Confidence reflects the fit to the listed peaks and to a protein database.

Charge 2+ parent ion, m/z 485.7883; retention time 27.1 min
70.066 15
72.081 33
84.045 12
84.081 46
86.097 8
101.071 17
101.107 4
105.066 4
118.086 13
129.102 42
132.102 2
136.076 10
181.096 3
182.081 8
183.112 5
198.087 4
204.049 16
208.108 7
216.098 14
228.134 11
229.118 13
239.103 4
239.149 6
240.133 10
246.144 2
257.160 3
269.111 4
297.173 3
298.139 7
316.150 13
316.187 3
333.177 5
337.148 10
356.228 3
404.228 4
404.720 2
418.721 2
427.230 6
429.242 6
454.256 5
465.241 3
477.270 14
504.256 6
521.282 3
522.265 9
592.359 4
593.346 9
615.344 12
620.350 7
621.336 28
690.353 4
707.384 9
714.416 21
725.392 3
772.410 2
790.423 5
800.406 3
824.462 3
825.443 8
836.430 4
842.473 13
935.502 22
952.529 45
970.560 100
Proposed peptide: KQVKNGPSL (confident, 99%)
Formula: C42H75N13O13
Calculated monoisotopic mass: 969.5607 Da
Intensity explained: 32%
Bond coverage: 5 of 8
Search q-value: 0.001
Measured neutral mass: 969.562 Da
Order taken from the database: K4-G6, P7-S8
Peak assignments:
P immonium	70.07
V immonium	72.08
Q-NH3 immonium	84.05
K-NH3 immonium	84.08
L/I immonium	86.10
Q immonium	101.07
a1	101.11
y1	132.10
b2-H2O	239.15
b2-NH3	240.13
b2	257.16
y3	316.19
b3	356.23
prec-NH3²⁺	477.27
y6	615.34
y7	714.42
y8-H2O	824.46
y8-NH3	825.44
y8	842.47

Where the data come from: The material is from Homo sapiens. Recorded for this sample: extract: MHC class I immunoprecipitated peptides. Keep in mind that nobody digested this sample with a protease before measuring it. Which instrument? orbitrap.